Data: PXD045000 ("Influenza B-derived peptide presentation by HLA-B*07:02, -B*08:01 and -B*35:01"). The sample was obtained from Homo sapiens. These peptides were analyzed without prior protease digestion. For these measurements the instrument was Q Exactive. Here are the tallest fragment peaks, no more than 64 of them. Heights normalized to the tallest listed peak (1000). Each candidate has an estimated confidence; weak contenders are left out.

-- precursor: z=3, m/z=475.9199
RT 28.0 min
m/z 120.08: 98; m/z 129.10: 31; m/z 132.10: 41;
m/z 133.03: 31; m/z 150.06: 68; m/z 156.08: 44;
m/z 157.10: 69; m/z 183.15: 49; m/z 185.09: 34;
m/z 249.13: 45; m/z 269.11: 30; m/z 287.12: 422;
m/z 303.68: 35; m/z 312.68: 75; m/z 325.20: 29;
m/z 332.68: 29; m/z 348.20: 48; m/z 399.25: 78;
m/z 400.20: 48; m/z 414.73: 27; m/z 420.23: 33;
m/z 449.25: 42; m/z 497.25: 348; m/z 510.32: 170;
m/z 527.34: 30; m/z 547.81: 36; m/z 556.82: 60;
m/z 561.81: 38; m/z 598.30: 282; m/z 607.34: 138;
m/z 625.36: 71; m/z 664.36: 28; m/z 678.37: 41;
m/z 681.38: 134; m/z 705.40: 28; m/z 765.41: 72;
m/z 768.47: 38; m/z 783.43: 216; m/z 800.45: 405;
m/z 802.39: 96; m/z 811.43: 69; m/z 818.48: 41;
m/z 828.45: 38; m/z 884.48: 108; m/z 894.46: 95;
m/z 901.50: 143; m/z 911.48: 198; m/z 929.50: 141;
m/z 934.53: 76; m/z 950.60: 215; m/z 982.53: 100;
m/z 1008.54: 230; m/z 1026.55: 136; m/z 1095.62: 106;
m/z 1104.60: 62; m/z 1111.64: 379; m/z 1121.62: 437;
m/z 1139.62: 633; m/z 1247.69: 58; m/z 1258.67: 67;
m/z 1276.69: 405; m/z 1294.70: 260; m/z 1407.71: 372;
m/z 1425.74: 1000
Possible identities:
  APRGKNGFTPLHM, probability 99%
Molecular formula: C63H100N20O16S
Backbone bonds with an ion: 9 of 12
Protein match: Protein fem-1 homolog A (FEM1A, Q9BSK4)
Order taken from the database: A1-R3, G4-K5
Peaks accounted for: 120.08 immonium F, 150.06 y1, 249.13 y4^2+, 269.11 y2-H2O, 287.12 y2, 303.68 b6-H2O^2+, 312.68 b6^2+, 325.20 b3, 332.68 b7-NH3^2+, 348.20 internal PLH, 400.20 y3, 414.73 b8^2+, 449.25 internal TPLH, 497.25 y4, 510.32 b5, 561.81 b11-NH3^2+, 598.30 y5, 607.34 b6-NH3, 664.36 b7-NH3, 681.38 b7, 800.45 a8, 802.39 y7, 811.43 b8-NH3, 828.45 b8, 901.50 a9, 911.48 b9-H2O, 929.50 b9, 1008.54 b10-H2O, 1026.55 b10, 1111.64 a11, 1121.62 b11-H2O, 1139.62 b11, 1258.67 b12-H2O, 1276.69 b12, 1425.74 p